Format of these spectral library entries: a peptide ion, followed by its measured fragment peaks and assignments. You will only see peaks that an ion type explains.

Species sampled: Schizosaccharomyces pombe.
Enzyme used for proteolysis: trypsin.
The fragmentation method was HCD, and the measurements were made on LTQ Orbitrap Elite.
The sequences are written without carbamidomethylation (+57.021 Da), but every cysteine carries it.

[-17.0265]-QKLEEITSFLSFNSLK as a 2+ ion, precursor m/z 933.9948
147.114; 12 <y1>,
240.135; 18 <b2>,
353.219; 22 <b3>,
464.250; 12 <b4-H2O>,
482.264; 23 <b4>,
591.325; 12 <y5-NH3>,
593.298; 12 <b5-H2O>,
611.302; 33 <b5>,
695.372; 33 <y6>,
724.385; 32 <b6>,
808.449; 20 <y7>,
825.435; 20 <b7>,
925.000; 29 <precursor-H2O(2+)>,
955.520; 23 <y8>,
1042.560; 51 <y9>,
1143.602; 100 <y10>,
1172.611; 16 <b10>,
1256.704; 41 <y11>,
1385.733; 32 <y12>,
1514.766; 19 <y13>,
1627.846; 12 <y14>
Match probability: 99%

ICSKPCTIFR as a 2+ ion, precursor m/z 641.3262
175.119; 7 <y1>,
246.127; 8 <a2>,
274.122; 35 <b2>,
361.153; 12 <b3>,
376.164; 11 <int(CSK)>,
397.204; 5 <y6(2+)>,
461.250; 8 <y7(2+)>,
489.245; 6 <b4>,
495.766; 3 <y8-H2O(2+)>,
504.767; 11 <y8(2+)>,
584.783; 60 <y9(2+)>,
696.352; 3 <y5>,
793.401; 100 <y6>,
921.490; 7 <y7>,
1008.529; 47 <y8>
Match probability: 99%

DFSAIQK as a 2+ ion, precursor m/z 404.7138
120.081; 9 <F immonium>,
129.102; 6 <y1-H2O>,
130.086; 2 <y1-NH3>,
147.113; 7 <y1>,
235.108; 100 <a2>,
242.150; 4 <int(IQ)>,
245.092; 2 <b2-H2O>,
257.161; 4 <y2-H2O>,
258.145; 8 <y2-NH3>,
263.103; 13 <b2>,
272.161; 3 <int(SAI)>,
275.171; 10 <y2>,
332.123; 3 <b3-H2O>,
338.195; 2 <y6-H2O(2+)>,
347.200; 3 <y6(2+)>,
350.134; 2 <b3>,
388.255; 9 <y3>,
395.708; 5 <precursor-H2O(2+)>,
400.219; 2 <int(SAIQ)>,
421.171; 1 <b4>,
459.292; 14 <y4>,
528.315; 3 <y5-H2O>,
529.298; 2 <y5-NH3>,
546.324; 85 <y5>,
693.394; 2 <y6>
Match probability: 99%